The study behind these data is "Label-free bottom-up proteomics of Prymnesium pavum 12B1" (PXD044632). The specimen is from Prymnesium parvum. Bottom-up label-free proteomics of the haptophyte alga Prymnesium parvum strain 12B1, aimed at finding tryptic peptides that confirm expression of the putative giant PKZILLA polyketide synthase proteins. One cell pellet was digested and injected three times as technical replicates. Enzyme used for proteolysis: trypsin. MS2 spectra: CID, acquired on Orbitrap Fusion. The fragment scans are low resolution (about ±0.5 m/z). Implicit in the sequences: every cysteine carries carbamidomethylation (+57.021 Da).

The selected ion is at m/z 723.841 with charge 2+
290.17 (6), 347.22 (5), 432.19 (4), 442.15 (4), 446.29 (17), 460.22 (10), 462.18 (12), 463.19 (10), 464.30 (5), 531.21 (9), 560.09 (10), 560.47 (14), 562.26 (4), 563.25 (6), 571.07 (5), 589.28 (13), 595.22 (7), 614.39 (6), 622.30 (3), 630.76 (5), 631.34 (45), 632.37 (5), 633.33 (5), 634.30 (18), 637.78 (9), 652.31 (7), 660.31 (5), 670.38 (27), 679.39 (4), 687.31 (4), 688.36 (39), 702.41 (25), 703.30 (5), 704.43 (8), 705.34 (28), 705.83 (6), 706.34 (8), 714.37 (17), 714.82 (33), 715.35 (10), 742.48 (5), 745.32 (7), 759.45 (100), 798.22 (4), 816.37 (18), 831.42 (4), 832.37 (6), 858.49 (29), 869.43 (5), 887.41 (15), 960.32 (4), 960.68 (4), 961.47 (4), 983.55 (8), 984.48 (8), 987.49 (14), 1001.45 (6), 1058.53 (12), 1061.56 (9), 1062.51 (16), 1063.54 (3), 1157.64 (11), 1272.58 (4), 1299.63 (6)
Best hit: ATSEAEVGAANGVDR - confident, 99%
Modifications: none | Elemental formula: C57H95N19O25 | Calculated monoisotopic mass: 1445.6746 Da | Explained intensity: 66% | Bonds covered: 10 of 14 | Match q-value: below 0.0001 | Protein's organism: Prymnesium parvum | Precursor neutral mass: 1445.667 Da | Residues whose order the peaks leave open: A1-T2, S3-A5, G12-V13
Identified fragments:
- 290.17: y2+
- 432.19: a5+
- 442.15: b5-H2O+
- 446.29: y4+
- 460.22: b5+
- 560.47: y5+
- 589.28: b6+
- 614.39: y6-NH3+
- 631.34: y6+
- 632.37: y6+ 13C
- 637.78: y13++
- 660.31: a7+
- 670.38: b7-H2O+
- 688.36: b7+
- 702.41: y7+
- 703.30: y7+ 13C
- 714.82: p-H2O++
- 745.32: b8+
- 759.45: y8+
- 816.37: b9+
- 858.49: y9+
- 869.43: b10-H2O+
- 887.41: b10+
- 983.55: b11-H2O+
- 984.48: b11-NH3+
- 987.49: y10+
- 1001.45: b11+
- 1058.53: y11+ or b12+
- 1157.64: b13+
- 1272.58: b14+